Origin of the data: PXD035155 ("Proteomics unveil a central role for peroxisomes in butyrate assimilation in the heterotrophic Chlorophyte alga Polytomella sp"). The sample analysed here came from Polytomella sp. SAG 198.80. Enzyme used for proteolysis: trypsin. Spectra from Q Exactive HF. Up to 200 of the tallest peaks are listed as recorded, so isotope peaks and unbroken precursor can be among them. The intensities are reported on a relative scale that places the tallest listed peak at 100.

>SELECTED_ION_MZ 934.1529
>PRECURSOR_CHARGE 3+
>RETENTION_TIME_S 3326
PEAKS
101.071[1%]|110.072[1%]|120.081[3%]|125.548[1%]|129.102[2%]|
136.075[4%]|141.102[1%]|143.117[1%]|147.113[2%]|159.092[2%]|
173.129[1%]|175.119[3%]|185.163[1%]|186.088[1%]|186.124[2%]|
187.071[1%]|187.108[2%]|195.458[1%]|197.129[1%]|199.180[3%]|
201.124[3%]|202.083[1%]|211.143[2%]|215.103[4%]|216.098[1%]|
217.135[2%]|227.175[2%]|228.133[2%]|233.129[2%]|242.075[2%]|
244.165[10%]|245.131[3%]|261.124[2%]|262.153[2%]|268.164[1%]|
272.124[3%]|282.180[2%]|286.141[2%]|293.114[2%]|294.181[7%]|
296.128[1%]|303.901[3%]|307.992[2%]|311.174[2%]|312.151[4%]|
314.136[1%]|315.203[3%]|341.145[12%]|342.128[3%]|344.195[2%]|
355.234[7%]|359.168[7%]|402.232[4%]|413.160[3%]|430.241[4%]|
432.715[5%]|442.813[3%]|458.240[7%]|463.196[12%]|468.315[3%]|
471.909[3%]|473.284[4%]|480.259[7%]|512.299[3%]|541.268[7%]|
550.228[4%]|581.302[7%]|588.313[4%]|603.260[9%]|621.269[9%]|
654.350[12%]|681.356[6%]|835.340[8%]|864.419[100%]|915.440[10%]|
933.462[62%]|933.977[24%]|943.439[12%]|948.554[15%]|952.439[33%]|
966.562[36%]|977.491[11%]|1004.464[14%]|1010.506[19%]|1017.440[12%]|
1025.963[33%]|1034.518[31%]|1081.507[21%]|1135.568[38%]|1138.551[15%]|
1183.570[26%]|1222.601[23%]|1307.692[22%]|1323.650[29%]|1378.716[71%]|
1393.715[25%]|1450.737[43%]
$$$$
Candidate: ILQLIHTFPEDAVTSTGLPFW[Dioxidation]SAPK
ID confidence: weak
Alternatives: none close
Assigned peaks: 147.11 [y1]; 244.17 [y2]; 315.20 [y3]; 402.23 [y4]; 864.42 [y7]; 432.72 [y7^2]; 977.49 [y8]; 1034.52 [y9]; 1135.57 [y10]; 1222.60 [y11]; 1323.65 [y12]; 227.18 [b2]; 355.23 [b3]; 468.32 [b4]; 966.56 [b8]; 1307.69 [b11]; 654.35 [b11^2]; 1378.72 [b12]; 129.10 [y1-H2O]; 480.26 [y8-H2O^2]; 948.55 [b8-H2O]; 588.31 [b10-NH3^2]; 681.36 [b12-NH3^2]; 199.18 [a2]; 173.13 [VT-CO internal]; 187.07 [DA internal]; 201.12 [VT internal]; 211.14 [LP internal]; 268.16 [GLP internal]; 286.14 [DAV internal]; 342.13 [PED internal]; 463.20 [PFW[Dioxidation] internal]; 550.23 [PFW[Dioxidation]S internal]; 101.07 [imm(Q)]; 110.07 [imm(H)]; 120.08 [imm(F)]; 159.09 [imm(W)]